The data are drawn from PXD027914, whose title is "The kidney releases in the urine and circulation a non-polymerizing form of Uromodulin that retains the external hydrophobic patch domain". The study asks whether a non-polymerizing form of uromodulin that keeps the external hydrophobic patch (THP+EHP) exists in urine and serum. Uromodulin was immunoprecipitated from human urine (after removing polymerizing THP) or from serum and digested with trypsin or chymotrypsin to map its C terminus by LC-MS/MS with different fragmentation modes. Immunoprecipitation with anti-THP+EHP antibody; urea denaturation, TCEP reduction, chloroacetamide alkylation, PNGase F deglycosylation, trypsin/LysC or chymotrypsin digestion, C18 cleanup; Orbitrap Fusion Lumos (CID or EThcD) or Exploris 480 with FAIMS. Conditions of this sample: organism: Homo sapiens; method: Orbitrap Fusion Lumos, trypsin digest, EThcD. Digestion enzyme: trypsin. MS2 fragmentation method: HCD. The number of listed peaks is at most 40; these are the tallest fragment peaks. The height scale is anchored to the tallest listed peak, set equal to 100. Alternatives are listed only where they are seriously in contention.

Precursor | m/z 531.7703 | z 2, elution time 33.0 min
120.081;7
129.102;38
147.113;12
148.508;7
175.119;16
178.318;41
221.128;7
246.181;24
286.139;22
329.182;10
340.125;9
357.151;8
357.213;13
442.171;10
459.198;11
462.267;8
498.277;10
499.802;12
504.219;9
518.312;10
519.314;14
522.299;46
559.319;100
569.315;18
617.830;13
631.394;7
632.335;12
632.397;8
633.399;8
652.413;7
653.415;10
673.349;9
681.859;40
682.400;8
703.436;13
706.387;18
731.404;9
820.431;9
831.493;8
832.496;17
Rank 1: AGNNFPLSSR
ID confidence: 0.99
Modifications: none; Theoretical neutral mass: 1061.5254 Da; Error: +0.6 ppm; Cleavages seen: 5 of 9; Observed mass: 1061.526 Da
Peak labels: immonium F 120.081; y1+ 175.119; b4-NH3+ 340.125; b4+ 357.151; y4+ 462.267; b5+ 504.219; y5+ 559.319; y6+ 706.387; y7+ 820.431